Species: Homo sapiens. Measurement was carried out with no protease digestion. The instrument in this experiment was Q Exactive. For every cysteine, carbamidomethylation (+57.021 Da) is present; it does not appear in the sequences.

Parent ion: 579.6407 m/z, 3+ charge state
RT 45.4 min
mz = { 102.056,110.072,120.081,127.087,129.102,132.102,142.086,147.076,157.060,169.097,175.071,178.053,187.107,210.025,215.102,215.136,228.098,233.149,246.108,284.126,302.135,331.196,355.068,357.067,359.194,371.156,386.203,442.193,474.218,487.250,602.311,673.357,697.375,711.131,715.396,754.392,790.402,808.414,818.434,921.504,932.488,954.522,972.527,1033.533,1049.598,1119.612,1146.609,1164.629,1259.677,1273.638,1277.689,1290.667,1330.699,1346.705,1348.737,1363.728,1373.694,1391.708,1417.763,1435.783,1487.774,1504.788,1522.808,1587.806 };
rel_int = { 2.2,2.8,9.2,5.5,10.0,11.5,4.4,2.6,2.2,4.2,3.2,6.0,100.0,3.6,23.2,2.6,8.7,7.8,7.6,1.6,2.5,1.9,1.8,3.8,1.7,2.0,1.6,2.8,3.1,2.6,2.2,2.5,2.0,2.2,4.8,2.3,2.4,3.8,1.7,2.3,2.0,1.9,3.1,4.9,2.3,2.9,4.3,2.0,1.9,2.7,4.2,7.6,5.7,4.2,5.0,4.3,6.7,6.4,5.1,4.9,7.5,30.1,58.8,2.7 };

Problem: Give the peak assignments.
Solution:
y1+ +L: 132.102
y2+ +T: 233.149
y7+: 808.414
y8+ +L: 921.504
y9+ +K: 1049.598
y10+ +D: 1164.629
y11+ +L: 1277.689
y12+ +A: 1348.737
y13+ +S: 1435.783
y14+ +S: 1522.808
b2+ +DV: 215.102
b3+ +S: 302.135
b14+: 1504.788
y2-H2O+: 215.136
y4-H2O+: 386.203
y7-H2O+: 790.402
y10-H2O+: 1146.609
y11-H2O+: 1259.677
y13-H2O+: 1417.763
b3-H2O+: 284.126
b4-H2O+: 371.156
b5-H2O+: 442.193
b13-NH3+: 1373.694
b15-H2O+: 1587.806
a2+: 187.107
int(SS-CO): 147.076
int(SS-H2O): 157.060
int(SS): 175.071
int(SSA-H2O): 228.098
int(SSA): 246.108
int(SSAL): 359.194
immonium E: 102.056
immonium F: 120.081

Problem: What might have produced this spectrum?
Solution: DVSSALDKLKEFGNTL
Probability: 0.99